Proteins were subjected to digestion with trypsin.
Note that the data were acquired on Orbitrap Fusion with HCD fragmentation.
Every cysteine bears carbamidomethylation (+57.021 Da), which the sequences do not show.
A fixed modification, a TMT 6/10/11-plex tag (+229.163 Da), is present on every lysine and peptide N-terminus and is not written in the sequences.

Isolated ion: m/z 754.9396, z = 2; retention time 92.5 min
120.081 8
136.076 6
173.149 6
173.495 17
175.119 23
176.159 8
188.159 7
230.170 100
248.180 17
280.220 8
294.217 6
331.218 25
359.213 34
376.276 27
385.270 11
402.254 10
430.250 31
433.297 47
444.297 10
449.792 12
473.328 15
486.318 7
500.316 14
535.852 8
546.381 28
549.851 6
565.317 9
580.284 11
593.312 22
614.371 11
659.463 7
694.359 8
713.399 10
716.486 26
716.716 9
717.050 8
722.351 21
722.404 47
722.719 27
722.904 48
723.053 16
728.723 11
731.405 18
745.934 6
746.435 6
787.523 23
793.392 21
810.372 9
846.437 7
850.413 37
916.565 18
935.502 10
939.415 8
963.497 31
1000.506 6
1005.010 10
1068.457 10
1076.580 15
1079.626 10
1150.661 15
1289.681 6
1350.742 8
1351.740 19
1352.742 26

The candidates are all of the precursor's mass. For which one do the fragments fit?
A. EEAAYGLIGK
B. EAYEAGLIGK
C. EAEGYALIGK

B, which is EAYEAGLIGK. Per candidate, the matched b and y ions number 11 for A, 17 for B and 11 for C.

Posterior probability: 99%
What each peak is:
mz,ion
376.276,y1
433.297,y2
546.381,y3
659.463,y4
716.486,y5
787.523,y6
916.565,y7
1079.626,y8
1150.661,y9
359.213,b1
430.250,b2
593.312,b3
722.351,b4
793.392,b5
850.413,b6
963.497,b7
1076.580,b8
331.218,a1
402.254,a2
565.317,a3
694.359,a4
935.502,a7
745.934,parent-H2O²⁺
136.076,imm Y
230.170,tag ion
746.435,parent-H2O²⁺ isotope